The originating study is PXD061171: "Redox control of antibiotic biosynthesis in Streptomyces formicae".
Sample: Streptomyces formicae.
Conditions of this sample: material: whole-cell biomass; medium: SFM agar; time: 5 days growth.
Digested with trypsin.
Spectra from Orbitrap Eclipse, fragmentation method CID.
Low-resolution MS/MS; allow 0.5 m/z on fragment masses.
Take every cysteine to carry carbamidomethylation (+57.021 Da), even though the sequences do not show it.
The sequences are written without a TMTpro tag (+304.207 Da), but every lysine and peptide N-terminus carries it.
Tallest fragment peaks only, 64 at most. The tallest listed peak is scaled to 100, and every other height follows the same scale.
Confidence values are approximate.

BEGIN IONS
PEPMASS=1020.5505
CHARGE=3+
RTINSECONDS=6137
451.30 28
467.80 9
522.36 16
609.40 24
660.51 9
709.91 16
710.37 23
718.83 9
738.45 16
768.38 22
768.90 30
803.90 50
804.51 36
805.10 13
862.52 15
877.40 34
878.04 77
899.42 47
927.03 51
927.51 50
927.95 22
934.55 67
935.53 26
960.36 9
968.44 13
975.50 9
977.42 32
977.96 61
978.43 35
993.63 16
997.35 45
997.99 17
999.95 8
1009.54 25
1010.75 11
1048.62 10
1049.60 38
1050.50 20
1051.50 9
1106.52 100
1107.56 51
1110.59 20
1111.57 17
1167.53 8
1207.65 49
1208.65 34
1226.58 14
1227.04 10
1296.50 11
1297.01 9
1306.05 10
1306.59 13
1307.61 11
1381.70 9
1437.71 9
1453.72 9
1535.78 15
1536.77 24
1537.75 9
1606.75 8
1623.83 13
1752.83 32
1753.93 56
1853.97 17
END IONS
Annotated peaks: 451.30 -> y1 | 522.36 -> y2 | 609.40 -> y3 | 738.45 -> y4 | 934.55 -> y6 | 467.80 -> y6 2+ | 1049.60 -> y7 | 1106.52 -> y8 | 1207.65 -> y9 | 1306.59 -> y10 | 1453.72 -> y11 | 1623.83 -> y13 | 975.50 -> y17 2+ | 862.52 -> b5 | 1009.54 -> b6 | 1110.59 -> b7 | 1167.53 -> b8 | 1535.78 -> b12 | 768.90 -> b12 2+ | 803.90 -> b13 2+ | 1753.93 -> b14 | 877.40 -> b14 2+ | 927.03 -> b15 2+ | 977.96 -> b16 2+ | 1226.58 -> b21 2+ | 968.44 -> b16-H2O 2+ | 935.53 -> y6 iso1 | 1050.50 -> y7 iso1 | 1107.56 -> y8 iso1 | 1111.57 -> b7 iso1 | 1208.65 -> y9 iso1 | 1307.61 -> y10 iso1
Best candidate: TLDDLFTGPTAVAFVTGDPVESAK
Assignment confidence: 99%
Lower-ranked matches: none close
Modified residues: only the fixed ones | Molecular formula: C126[13C]14H221N27[15N]4O44 | Monoisotopic mass: 3058.6360 Da | Precursor mass error: -2.1 ppm | Intensity explained: 59% | Backbone bonds with an ion: 16 of 23 | Protein: Large ribosomal subunit protein uL10 (rplJ, A0A291QDV6) | Position in protein: 68-91 | Species: Streptomyces formicae | Measured neutral mass: 3058.630 Da | Cleavage: one end was not made by the enzyme